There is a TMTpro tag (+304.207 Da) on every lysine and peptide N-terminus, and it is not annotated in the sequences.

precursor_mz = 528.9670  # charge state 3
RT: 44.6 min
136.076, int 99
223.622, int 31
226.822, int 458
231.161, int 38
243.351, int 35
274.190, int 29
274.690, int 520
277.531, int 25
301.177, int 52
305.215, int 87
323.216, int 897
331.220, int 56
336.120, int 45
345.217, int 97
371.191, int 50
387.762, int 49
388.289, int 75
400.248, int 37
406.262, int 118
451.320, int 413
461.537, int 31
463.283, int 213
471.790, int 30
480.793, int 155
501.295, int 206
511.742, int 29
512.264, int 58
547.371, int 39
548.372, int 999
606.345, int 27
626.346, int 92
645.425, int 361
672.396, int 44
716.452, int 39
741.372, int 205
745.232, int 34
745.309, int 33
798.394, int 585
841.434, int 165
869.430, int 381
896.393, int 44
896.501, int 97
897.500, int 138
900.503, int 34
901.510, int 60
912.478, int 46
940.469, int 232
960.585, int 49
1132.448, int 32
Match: TGYDGAAPPK - 0.99
PTMs: only the fixed ones | Molecular formula: C59[13C]14H115N13[15N]4O21 | Monoisotopic mass: 1583.8805 Da | Bond coverage: 9 of 9 | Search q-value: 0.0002 | Measured neutral mass: 1583.879 Da | Order taken from the database: none
Fragment ions: 548.372 y2; 323.216 y3²⁺; 798.394 b5; 274.690 y2²⁺; 451.320 y1; 869.430 b6; 645.425 y3; 940.469 b7; 463.283 b2; 741.372 b4; 841.434 a6; 406.262 b1; 136.076 imm Y; 626.346 b3; 305.215 intact tag; 912.478 a7; 336.120 internal-GYD

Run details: Digestion enzyme: trypsin. The instrument used was Orbitrap Fusion Lumos.